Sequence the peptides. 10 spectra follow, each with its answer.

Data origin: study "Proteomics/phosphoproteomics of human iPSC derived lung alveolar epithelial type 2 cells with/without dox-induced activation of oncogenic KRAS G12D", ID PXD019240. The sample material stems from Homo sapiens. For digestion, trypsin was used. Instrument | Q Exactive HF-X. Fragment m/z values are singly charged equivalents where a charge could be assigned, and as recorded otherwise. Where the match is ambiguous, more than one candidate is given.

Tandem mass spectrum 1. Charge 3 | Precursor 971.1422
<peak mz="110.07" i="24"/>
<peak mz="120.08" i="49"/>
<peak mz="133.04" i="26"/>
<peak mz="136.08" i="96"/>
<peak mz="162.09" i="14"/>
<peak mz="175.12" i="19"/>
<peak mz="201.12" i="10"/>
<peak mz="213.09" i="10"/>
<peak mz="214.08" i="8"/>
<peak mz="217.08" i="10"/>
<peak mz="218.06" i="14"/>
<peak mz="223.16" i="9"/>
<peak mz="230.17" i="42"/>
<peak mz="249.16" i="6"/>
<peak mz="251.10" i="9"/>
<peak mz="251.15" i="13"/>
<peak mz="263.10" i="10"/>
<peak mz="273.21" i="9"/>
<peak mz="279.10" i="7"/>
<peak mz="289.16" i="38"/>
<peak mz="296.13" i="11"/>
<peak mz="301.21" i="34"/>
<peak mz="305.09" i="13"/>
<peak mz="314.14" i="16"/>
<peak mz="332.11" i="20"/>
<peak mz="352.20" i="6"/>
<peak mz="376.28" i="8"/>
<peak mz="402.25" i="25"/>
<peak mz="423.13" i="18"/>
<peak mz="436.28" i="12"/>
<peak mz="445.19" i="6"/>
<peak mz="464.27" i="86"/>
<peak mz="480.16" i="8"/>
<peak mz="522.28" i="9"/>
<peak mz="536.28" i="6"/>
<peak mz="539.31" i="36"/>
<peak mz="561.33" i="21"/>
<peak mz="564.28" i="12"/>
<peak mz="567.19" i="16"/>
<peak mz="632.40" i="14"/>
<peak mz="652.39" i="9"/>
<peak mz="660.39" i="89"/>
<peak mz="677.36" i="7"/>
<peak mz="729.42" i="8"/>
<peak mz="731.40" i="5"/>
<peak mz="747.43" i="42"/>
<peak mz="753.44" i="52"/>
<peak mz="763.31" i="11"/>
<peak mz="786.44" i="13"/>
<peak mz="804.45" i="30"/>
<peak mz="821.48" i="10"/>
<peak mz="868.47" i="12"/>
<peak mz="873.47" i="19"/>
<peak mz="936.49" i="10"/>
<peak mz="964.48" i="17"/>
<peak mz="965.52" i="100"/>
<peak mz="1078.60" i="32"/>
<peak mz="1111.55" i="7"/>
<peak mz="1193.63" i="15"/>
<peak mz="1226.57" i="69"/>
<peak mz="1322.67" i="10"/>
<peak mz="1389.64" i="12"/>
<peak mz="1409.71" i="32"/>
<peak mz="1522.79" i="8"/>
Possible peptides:
- [+229.1629]-AYPVSGC[+57.0215]FDYLSEDLPDTIHIGGR: 0.99
Bond coverage: 22 of 23
Ion assignments:
110.07	H immonium
120.08	F immonium
133.04	C(cam) immonium
136.08	Y immonium
175.12	y1
201.12	int LS
213.09	int PD
217.08	int SE
218.06	int GC[+57.0215]
223.16	int IH-28
230.17	intact tag
251.10	int DY-28
251.15	int IH
263.10	int FD
273.21	a1
279.10	int DY
289.16	y3
296.13	int PDT-18
301.21	b1
305.09	int SGC[+57.0215]
314.14	int PDT
332.11	int SED
352.20	int TIH
402.25	y4
423.13	int C[+57.0215]FD
436.28	a2
445.19	int LSED
464.27	b2
480.16	int GC[+57.0215]FD
522.28	y5-17
539.31	y5
561.33	b3
564.28	int PDTIH
632.40	a4
652.39	y6
660.39	b4
677.36	int PDTIHI
729.42	b5-18
747.43	b5
753.44	y7
786.44	b6-18
804.45	b6
868.47	y8
936.49	a7
964.48	b7
965.52	y9
1078.60	y10
1111.55	b8
1193.63	y11
1226.57	b9
1322.67	y12
1389.64	b10
1409.71	y13
1522.79	y14

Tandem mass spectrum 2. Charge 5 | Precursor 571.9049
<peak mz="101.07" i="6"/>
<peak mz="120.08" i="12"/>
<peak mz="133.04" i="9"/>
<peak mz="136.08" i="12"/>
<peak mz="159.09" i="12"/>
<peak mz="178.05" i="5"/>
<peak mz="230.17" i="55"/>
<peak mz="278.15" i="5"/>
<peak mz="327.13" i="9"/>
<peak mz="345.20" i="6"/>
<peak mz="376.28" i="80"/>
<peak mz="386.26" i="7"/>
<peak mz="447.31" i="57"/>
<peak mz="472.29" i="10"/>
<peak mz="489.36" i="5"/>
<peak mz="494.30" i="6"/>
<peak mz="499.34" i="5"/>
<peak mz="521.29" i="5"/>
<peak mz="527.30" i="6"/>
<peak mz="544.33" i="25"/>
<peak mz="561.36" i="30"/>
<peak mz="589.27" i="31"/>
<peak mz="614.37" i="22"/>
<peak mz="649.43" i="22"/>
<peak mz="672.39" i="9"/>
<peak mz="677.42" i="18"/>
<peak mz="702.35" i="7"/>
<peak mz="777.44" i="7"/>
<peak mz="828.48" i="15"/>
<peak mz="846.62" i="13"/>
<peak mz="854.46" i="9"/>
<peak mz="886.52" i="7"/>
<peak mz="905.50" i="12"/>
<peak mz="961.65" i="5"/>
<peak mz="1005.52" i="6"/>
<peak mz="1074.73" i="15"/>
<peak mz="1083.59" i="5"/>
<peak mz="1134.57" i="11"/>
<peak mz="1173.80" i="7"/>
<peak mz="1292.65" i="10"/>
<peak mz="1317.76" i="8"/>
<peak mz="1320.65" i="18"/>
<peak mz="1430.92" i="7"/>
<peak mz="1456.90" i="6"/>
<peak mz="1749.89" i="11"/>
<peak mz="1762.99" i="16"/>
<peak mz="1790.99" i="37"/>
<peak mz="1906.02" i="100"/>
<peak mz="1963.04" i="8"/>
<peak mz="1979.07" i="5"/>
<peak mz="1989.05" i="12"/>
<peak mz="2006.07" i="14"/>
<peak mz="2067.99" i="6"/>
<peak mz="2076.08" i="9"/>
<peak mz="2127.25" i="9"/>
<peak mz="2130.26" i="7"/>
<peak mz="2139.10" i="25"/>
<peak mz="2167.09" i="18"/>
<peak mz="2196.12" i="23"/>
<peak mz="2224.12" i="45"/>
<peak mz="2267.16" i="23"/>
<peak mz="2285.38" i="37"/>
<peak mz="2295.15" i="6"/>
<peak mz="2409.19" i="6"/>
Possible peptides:
- [+229.1629]-DEDLFREWLK[+229.1629]DTC[+57.0215]GANAK[+229.1629]: 0.99
Bond coverage: 13 of 17
Ion assignments:
120.08	F immonium
133.04	C(cam) immonium
159.09	W immonium
230.17	intact tag
345.20	b1
376.28	y1
447.31	y2
544.33	y3-17
561.36	y3
589.27	b3
672.39	y5-17
702.35	b4
1005.52	b6
1134.57	b7
1292.65	a8
1320.65	b8
1762.99	a10
1790.99	b10
1906.02	b11
1989.05	b12-18
2139.10	a13
2167.09	b13
2196.12	a14
2224.12	b14
2267.16	a15
2295.15	b15
2409.19	b16

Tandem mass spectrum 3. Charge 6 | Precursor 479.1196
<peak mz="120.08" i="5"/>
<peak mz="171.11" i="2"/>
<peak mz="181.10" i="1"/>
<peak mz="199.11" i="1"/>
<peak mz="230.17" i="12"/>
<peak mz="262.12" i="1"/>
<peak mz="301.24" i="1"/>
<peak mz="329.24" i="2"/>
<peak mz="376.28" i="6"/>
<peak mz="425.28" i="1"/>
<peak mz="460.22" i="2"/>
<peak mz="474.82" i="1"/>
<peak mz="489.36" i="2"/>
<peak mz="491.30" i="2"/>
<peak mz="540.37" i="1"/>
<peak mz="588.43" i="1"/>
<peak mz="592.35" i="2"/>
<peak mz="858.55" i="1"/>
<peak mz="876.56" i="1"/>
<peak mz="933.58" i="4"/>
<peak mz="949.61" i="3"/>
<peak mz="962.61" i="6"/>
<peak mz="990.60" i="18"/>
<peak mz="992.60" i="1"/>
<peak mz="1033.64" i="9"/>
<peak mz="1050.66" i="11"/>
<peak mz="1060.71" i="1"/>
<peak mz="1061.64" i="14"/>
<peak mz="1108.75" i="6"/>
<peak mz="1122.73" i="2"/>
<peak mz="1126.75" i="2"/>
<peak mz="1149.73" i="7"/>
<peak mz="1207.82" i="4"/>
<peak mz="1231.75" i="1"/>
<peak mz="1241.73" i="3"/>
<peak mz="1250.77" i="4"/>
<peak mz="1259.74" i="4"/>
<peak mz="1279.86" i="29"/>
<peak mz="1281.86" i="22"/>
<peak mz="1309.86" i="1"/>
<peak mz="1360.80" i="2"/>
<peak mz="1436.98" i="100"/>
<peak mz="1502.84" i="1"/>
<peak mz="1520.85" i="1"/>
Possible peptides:
- [+229.1629]-TK[+229.1629]STGGAPTFNVTVTK[+229.1629]TDK[+229.1629]: 0.99
Bond coverage: 13 of 18
Ion assignments:
120.08	F immonium
230.17	intact tag
376.28	y1
460.22	int PTFN
491.30	y2
592.35	y3
858.55	b4-18
876.56	b4
933.58	b5
949.61	y4
962.61	a6
990.60	b6
1033.64	a7
1050.66	y5
1061.64	b7
1149.73	y6
1231.75	a9
1241.73	b9-18
1250.77	y7
1259.74	b9
1502.84	b11-18
1520.85	b11

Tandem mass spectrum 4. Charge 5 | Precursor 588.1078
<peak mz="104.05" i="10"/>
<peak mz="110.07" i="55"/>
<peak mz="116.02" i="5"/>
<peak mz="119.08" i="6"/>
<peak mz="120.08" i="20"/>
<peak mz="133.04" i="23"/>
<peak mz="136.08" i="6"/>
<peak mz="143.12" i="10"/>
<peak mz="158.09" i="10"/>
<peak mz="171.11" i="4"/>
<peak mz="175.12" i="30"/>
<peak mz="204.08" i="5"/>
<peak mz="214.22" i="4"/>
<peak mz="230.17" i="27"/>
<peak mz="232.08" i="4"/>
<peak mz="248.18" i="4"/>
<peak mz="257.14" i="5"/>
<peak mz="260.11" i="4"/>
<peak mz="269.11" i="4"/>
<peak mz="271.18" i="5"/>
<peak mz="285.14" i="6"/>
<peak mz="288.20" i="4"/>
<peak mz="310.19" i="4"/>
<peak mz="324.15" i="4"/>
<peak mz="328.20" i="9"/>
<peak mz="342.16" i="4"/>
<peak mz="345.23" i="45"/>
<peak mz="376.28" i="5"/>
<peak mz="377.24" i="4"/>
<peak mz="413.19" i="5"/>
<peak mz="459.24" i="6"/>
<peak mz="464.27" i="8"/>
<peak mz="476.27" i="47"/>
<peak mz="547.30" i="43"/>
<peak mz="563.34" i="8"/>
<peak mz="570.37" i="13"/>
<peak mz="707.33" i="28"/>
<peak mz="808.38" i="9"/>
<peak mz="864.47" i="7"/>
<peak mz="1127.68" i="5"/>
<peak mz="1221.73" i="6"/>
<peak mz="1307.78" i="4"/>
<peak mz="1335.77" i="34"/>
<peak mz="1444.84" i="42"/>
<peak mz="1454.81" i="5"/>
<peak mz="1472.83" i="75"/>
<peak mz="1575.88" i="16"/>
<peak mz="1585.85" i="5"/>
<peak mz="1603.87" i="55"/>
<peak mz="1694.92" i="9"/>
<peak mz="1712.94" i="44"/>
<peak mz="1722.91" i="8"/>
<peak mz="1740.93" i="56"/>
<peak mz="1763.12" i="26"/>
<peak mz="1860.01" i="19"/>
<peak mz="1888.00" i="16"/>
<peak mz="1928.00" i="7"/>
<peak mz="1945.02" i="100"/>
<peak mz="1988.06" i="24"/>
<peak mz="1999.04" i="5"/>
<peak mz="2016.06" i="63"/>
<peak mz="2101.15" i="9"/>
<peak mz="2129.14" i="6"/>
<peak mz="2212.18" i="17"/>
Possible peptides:
- [+229.1629]-FSVVSDK[+229.1629]NHMHFGAITC[+57.0215]AMGIR: 0.99
Bond coverage: 19 of 21
Ion assignments:
104.05	M immonium
110.07	H immonium
120.08	F immonium
133.04	C(cam) immonium
143.12	int GI-28
158.09	y1-17
171.11	int GI
175.12	y1
204.08	int C[+57.0215]A-28
230.17	intact tag
232.08	int C[+57.0215]A
257.14	int HF-28
260.11	int AMG
269.11	int HM
271.18	y2-17
285.14	int HF
288.20	y2
328.20	y3-17
342.16	int HFG
345.23	y3
377.24	b1
413.19	int HFGA
459.24	y4-17
464.27	b2
476.27	y4
547.30	y5
563.34	b3
707.33	y6
808.38	y7
864.47	b6
1221.73	b7
1307.78	a8
1335.77	b8
1444.84	a9
1454.81	b9-18
1472.83	b9
1575.88	a10
1585.85	b10-18
1603.87	b10
1712.94	a11
1722.91	b11-18
1740.93	b11
1860.01	a12
1888.00	b12
1928.00	b13-17
1945.02	b13
1988.06	a14
1999.04	b14-17
2016.06	b14
2101.15	a15
2129.14	b15
2212.18	b16-18

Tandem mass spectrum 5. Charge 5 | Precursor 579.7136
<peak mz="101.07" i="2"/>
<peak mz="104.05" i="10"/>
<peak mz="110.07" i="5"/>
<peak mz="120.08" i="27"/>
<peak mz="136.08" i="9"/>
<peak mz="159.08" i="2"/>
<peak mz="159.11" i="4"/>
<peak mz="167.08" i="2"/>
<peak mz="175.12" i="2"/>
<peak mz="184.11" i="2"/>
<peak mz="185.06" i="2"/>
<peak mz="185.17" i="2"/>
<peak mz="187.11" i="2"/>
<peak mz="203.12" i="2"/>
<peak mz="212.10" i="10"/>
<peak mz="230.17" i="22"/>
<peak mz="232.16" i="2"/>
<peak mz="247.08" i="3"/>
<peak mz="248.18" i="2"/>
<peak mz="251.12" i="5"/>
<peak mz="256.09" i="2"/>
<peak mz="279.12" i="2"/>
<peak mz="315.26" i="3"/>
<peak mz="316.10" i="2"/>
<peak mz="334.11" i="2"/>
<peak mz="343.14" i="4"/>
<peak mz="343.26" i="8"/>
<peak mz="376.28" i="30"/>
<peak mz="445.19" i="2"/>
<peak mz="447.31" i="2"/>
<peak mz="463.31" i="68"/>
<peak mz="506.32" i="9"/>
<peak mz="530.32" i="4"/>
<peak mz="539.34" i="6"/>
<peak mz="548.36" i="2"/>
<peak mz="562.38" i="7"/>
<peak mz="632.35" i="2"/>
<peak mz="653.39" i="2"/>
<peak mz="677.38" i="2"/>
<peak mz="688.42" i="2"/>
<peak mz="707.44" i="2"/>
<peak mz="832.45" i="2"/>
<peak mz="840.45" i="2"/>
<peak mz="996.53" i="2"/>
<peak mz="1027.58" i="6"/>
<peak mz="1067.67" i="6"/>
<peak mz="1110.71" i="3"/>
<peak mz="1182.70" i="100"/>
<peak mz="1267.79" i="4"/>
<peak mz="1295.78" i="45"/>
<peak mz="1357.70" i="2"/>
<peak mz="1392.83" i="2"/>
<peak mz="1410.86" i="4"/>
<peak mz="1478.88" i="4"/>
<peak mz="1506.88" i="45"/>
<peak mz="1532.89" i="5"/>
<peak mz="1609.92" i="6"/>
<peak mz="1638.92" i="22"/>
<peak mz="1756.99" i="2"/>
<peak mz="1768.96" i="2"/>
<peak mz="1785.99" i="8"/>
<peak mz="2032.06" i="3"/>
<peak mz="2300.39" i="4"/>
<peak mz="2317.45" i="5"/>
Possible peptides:
- [+229.1629]-IYFGK[+229.1629]DIPNMFMDSAGSVSK[+229.1629]: 0.99
Bond coverage: 11 of 19
Ion assignments:
104.05	M immonium
120.08	F immonium
136.08	Y immonium
159.08	int SA
159.11	int SV-28
184.11	int PN-28
187.11	int SV
212.10	int PN
230.17	intact tag
232.16	y2^2
247.08	int MD
251.12	int MF-28
279.12	int MF
315.26	a1
316.10	int MDS-18
334.11	int MDS
343.14	int PNM
343.26	b1
376.28	y1
463.31	y2
506.32	b2
530.32	int GK[+229.1629]D
562.38	y3
653.39	b3
677.38	int FGK[+229.1629]D
688.42	y5-18
1067.67	b5
1182.70	b6
1267.79	a7
1295.78	b7
1392.83	b8
1478.88	a9
1506.88	b9

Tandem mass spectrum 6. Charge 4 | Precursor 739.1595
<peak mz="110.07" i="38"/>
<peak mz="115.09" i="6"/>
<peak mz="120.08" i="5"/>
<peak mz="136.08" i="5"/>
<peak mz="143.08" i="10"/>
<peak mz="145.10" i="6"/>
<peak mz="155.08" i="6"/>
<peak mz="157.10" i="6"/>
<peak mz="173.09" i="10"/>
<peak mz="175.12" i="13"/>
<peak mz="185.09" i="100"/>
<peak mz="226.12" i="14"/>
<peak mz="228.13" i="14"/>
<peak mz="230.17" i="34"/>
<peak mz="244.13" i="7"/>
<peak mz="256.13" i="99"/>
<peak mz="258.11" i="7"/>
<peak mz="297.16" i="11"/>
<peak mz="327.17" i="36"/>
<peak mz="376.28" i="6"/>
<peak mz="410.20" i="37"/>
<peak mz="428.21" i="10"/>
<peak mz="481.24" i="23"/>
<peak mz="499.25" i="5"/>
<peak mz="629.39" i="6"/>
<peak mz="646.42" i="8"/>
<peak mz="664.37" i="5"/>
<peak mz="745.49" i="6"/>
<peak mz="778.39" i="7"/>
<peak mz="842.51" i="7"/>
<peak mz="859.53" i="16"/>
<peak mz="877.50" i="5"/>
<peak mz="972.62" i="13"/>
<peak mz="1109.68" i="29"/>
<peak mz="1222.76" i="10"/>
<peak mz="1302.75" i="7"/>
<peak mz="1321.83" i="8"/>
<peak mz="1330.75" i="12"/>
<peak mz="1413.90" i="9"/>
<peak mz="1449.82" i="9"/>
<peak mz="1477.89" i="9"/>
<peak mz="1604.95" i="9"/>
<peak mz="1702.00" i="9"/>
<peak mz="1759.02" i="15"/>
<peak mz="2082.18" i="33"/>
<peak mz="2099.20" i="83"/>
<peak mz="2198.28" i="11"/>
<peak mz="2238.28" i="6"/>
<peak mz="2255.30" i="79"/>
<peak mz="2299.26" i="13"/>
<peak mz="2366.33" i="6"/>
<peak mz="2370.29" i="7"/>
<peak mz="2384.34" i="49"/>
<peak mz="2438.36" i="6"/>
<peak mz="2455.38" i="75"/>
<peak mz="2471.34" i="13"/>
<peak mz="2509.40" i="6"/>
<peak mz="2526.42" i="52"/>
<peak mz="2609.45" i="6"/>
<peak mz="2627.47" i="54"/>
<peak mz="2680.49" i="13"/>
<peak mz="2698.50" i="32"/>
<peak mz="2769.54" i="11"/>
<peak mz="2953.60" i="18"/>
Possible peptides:
- [+42.0106]-AAAATAAEGVPSRGPPGEVIHLNVGGK[+229.1629]R: 0.99
Bond coverage: 20 of 27
Ion assignments:
110.07	H immonium
115.09	int AA-28
143.08	int AA
145.10	int AT-28
155.08	int GP
157.10	a2
173.09	int AT
175.12	y1
185.09	b2
226.12	int AAT-18
228.13	a3
230.17	intact tag
244.13	int AAT
256.13	b3
258.11	int AEG
327.17	b4
410.20	b5-18
428.21	b5
481.24	b6-18
499.25	b6
629.39	y4-17
646.42	y4
745.49	y5
842.51	y6-17
859.53	y6
972.62	y7
1109.68	y8
1222.76	y9
1321.83	y10
1604.95	y13
1702.00	y14
1759.02	y15
2082.18	y18-17
2099.20	y18
2198.28	y19
2238.28	y20-17
2255.30	y20
2366.33	y21-18
2384.34	y21
2438.36	y22-17
2455.38	y22
2509.40	y23-17
2526.42	y23
2609.45	y24-18
2627.47	y24
2680.49	y25-18
2698.50	y25
2769.54	y26

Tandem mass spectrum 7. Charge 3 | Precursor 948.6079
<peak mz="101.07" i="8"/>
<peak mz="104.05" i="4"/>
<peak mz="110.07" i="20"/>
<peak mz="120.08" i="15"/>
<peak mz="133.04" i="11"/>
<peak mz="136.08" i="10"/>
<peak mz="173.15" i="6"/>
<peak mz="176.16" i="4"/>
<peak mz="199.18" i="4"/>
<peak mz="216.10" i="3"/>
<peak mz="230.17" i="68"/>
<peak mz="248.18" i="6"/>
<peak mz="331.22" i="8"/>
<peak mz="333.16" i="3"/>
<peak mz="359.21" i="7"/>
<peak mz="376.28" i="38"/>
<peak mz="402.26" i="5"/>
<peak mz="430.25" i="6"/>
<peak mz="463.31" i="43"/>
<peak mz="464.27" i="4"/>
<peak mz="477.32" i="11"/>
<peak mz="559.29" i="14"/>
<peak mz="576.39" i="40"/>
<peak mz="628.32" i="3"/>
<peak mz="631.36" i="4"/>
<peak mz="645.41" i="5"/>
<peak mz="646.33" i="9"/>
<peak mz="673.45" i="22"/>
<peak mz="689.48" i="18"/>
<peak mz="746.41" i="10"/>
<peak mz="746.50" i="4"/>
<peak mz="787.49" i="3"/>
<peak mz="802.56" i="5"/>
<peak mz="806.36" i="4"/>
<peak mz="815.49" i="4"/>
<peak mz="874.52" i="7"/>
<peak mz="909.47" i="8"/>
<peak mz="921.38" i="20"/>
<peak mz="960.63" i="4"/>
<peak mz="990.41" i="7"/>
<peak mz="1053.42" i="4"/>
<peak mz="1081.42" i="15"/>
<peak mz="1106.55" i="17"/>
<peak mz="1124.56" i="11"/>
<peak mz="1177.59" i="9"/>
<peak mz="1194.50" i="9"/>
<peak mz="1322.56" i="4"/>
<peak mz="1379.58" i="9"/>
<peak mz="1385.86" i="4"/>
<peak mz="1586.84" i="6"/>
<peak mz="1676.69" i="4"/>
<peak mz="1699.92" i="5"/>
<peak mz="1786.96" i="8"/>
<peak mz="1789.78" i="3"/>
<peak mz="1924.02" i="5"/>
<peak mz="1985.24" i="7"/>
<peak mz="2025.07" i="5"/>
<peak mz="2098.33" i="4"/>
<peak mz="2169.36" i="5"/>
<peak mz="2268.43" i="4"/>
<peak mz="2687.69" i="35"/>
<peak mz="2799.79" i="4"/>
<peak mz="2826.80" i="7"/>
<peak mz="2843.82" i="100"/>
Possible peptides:
- [+229.1629]-TATQLAVNK[+229.1629]IK[+229.1629]EIAVTVK[+229.1629]: 0.98
Bond coverage: 11 of 17
Ion assignments:
101.07	Q immonium
230.17	intact tag
331.22	b1
376.28	y1
402.26	b2
576.39	y3
631.36	b4
673.45	y8^2
746.50	y5
787.49	a6
815.49	b6
1385.86	b9
1985.24	b12
2098.33	b13
2169.36	b14
2268.43	b15
2843.82	prec

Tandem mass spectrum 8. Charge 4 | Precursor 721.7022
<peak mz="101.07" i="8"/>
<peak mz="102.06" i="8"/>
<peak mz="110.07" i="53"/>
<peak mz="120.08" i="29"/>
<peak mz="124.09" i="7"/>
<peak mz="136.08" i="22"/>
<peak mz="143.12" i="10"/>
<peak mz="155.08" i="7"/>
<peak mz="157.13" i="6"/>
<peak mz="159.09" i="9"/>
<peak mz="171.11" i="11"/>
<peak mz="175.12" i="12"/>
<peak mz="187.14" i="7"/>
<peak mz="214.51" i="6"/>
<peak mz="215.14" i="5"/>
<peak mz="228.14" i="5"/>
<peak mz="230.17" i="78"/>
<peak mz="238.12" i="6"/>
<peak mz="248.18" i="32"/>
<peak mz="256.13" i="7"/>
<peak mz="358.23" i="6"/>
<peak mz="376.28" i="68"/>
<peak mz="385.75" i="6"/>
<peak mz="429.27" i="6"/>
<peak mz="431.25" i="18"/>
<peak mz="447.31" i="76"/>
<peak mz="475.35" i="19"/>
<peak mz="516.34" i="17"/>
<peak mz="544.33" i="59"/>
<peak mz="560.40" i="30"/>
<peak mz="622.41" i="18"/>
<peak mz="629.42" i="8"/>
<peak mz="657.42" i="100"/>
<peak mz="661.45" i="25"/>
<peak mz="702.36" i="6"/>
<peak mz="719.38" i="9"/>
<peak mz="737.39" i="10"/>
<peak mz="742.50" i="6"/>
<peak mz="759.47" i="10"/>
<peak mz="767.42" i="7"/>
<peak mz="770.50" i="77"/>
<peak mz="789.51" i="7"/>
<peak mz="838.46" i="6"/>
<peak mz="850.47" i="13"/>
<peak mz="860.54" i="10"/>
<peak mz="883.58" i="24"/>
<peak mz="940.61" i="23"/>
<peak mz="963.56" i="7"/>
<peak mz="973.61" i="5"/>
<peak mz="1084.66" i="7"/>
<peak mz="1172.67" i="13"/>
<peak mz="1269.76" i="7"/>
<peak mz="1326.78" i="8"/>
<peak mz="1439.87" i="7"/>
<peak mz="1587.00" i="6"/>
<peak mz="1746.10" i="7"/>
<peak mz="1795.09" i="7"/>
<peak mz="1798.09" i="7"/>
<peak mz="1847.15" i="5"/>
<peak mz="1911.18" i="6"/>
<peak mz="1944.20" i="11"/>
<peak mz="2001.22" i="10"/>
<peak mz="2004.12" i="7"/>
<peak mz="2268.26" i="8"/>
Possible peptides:
- [+229.1629]-SNILLLGPTGSGK[+229.1629]TLLAQTLAK[+229.1629]: 0.99
Bond coverage: 16 of 21
Ion assignments:
101.07	Q immonium
143.12	int LG-28
155.08	int GP
171.11	int LG
187.14	int TL-28
215.14	int TL
228.14	int NI
230.17	intact tag
238.12	int GPT-18
256.13	int GPT
376.28	y1
431.25	b2
447.31	y2
516.34	a3
544.33	b3
560.40	y3
629.42	a4
657.42	b4
661.45	y4
742.50	a5
770.50	b5
789.51	y5
860.54	y6
883.58	b6
940.61	b7
1746.10	y13
1798.09	b14
1847.15	y14
1911.18	b15
1944.20	y15
2001.22	y16

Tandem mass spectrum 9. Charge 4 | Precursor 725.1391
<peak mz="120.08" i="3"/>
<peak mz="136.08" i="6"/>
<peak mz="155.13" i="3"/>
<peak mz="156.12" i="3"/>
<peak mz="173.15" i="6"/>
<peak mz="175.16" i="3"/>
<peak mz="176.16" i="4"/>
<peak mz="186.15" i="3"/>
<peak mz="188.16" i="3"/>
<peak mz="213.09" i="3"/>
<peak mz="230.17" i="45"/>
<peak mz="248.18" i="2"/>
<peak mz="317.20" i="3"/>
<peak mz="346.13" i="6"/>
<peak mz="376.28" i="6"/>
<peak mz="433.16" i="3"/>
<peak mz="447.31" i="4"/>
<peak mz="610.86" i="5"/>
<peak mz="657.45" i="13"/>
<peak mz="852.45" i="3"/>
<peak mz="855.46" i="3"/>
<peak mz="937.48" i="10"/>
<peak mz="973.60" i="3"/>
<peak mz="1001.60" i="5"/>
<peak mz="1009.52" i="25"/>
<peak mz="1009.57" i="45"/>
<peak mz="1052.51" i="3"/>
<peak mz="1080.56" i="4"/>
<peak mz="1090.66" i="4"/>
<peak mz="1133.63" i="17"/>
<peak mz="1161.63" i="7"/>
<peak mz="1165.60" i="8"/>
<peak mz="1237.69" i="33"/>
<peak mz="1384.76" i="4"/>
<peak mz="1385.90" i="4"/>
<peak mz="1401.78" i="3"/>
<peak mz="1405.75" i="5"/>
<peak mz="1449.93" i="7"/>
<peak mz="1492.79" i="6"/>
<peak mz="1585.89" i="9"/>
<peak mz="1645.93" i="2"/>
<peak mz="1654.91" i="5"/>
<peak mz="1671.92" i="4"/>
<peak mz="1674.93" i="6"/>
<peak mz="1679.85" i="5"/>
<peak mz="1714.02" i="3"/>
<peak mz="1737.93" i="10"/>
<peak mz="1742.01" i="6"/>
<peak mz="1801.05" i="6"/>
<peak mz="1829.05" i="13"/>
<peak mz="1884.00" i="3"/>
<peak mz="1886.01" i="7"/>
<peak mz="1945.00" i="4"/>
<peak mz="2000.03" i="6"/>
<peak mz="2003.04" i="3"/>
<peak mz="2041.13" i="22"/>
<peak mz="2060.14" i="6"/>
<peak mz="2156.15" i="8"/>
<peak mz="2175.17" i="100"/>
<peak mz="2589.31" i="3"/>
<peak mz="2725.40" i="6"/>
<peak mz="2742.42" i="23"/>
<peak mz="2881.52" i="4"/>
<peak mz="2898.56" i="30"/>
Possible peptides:
- [+229.1629]-WK[+229.1629]NNC[+57.0215]PFSADENYRPLAK[+229.1629]: 0.90
Bond coverage: 7 of 17
Ion assignments:
120.08	F immonium
136.08	Y immonium
230.17	intact tag
376.28	y1
447.31	y2
657.45	y4
973.60	a4
1001.60	b4
1090.66	y7
1133.63	a5
1161.63	b5
1405.75	b7

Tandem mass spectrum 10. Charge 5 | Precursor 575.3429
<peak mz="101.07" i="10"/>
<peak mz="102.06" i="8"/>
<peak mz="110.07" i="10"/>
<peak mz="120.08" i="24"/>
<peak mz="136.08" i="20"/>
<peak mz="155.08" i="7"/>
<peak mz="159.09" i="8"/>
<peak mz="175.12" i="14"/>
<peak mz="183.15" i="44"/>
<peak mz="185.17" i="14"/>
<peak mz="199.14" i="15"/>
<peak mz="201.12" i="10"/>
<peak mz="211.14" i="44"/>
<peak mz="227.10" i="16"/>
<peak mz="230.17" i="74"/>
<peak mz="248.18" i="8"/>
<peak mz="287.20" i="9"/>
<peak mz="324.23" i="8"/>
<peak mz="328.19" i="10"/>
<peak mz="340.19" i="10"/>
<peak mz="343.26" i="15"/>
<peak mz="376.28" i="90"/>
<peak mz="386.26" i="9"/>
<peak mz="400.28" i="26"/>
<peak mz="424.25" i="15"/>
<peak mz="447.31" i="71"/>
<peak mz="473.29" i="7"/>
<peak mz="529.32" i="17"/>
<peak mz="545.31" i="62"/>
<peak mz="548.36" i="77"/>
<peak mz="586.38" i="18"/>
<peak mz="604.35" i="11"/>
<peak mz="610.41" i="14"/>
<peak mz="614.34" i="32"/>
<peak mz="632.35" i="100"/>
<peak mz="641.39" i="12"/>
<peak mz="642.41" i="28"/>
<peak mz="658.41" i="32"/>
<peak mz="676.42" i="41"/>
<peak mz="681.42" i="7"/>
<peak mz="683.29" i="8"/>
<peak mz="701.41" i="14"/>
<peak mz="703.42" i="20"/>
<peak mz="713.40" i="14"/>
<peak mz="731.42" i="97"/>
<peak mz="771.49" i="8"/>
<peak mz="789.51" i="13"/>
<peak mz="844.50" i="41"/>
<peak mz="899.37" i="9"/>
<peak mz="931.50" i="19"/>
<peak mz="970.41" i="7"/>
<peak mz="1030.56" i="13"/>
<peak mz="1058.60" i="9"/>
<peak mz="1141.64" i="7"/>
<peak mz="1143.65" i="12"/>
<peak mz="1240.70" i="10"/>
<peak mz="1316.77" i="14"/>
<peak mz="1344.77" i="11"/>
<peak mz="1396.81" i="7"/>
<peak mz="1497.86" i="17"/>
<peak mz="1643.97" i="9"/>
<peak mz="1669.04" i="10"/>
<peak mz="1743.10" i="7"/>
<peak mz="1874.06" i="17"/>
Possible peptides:
- [+229.1629]-ISDSVLVDIK[+229.1629]DTEPLIQTAK[+229.1629]: 0.99
Bond coverage: 14 of 19
Ion assignments:
101.07	Q immonium
102.06	E immonium
183.15	int PL-28
211.14	int PL
227.10	int EP
230.17	intact tag
324.23	int PLI
328.19	int LVD
340.19	int EPL
343.26	b1
376.28	y1
447.31	y2
473.29	int K[+229.1629]D
545.31	b3
548.36	y3
586.38	int DIK[+229.1629]
604.35	a4
614.34	b4-18
632.35	b4
658.41	y4-18
676.42	y4
701.41	int DIK[+229.1629]D
703.42	a5
713.40	b5-18
731.42	b5
771.49	y5-18
789.51	y5
844.50	b6
1058.60	b8
1240.70	b19-17^2
1344.77	y10
1643.97	b11
1874.06	b13